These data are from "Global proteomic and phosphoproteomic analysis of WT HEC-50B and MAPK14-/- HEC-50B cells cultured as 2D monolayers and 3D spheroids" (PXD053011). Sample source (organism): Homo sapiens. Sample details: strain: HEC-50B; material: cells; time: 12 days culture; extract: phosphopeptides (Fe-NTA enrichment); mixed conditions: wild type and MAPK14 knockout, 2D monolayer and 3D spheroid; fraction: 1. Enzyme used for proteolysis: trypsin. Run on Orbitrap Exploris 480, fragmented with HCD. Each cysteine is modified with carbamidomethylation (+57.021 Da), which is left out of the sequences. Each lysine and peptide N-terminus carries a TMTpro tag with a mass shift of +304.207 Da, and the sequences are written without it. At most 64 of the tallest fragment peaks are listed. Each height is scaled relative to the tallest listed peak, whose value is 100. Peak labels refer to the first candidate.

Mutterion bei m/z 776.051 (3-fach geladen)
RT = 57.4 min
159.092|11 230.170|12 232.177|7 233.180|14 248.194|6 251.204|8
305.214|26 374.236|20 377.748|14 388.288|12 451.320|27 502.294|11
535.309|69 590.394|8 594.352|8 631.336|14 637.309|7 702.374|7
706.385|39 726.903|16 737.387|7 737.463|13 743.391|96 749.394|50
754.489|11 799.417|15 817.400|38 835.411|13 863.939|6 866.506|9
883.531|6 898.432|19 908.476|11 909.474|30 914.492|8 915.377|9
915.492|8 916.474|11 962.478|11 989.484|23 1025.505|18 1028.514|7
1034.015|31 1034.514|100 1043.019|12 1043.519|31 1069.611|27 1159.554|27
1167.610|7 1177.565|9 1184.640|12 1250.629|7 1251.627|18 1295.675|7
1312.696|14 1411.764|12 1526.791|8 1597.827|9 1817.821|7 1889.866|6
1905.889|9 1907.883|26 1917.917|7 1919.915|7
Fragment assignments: 159.09 = imm(W), 305.21 = whole tag, 377.75 = y3^2, 451.32 = y1, 502.29 = b2-H3PO4, 535.31 = y5^2, 590.39 = y2-NH3, 631.34 = b3-H3PO4, 702.37 = b4-H3PO4, 706.39 = y8^2, 737.46 = y3-NH3, 743.39 = parent-H3PO4^3, 754.49 = y3, 799.42 = y10^2, 817.40 = b5-H3PO4, 863.94 = y11^2, 866.51 = y4-NH3, 883.53 = y4, 915.38 = b5, 916.47 = b6-H3PO4, 1069.61 = y5, 1159.55 = b8-H3PO4, 1167.61 = y6-NH3, 1184.64 = y6, 1295.68 = y7-NH3, 1312.70 = y7, 1411.76 = y8, 1526.79 = y9, 1597.83 = y10
Top candidate: S(+79.97)QEADVQDWEFRK, almost certain
Monoisotopic mass: 2325.1288 Da
Bonds covered: 10 of 12
Order taken from the database: S1-Q2, F11-R12